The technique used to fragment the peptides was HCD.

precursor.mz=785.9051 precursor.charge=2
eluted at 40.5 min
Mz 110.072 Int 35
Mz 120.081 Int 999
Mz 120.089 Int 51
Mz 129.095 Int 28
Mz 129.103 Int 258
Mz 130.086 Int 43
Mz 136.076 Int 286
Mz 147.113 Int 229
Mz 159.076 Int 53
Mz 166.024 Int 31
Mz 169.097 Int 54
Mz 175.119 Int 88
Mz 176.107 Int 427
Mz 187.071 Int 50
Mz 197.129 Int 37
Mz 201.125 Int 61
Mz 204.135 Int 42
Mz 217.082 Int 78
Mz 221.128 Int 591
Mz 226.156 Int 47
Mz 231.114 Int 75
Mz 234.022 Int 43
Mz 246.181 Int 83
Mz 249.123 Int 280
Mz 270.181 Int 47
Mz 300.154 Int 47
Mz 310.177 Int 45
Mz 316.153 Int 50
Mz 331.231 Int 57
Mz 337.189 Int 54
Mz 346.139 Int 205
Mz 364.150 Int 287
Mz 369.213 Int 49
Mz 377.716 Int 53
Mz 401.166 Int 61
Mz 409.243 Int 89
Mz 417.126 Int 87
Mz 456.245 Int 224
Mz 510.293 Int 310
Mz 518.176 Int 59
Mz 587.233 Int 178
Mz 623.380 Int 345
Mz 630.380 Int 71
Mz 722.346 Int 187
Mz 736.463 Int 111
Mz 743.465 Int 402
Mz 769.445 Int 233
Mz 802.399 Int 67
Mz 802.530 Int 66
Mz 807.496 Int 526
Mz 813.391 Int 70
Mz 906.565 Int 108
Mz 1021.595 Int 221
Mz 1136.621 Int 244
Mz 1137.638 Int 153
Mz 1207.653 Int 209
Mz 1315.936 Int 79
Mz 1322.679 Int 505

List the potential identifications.
FTDADDVAILTYVK, 99%

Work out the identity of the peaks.
120.081 [immonium F]; 221.128 [a2]; 807.496 [y7]; 1322.679 [y12]; 623.380 [y5]; 510.293 [y4]; 364.150 [b3]; 136.076 [immonium Y]; 249.123 [b2]; 129.103 [y1-H2O]; 1136.621 [y10]; 147.113 [y1]; 1021.595 [y9]; 1207.653 [y11]; 346.139 [b3-H2O]; 736.463 [y6]; 906.565 [y8]; 409.243 [y3]; 417.126 [DADD internal]; 246.181 [y2]; 217.082 [TD internal]; 231.114 [b2-H2O]; 401.166 [ADDV internal]; 159.076 [DA-CO internal]; 187.071 [DA internal]; 130.086 [y1-NH3]

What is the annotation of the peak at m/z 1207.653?
m/z 1207.653 = y11; the last 11 residues (ADDVAILTYVK), charge 1+.

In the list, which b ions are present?
b2 and b3.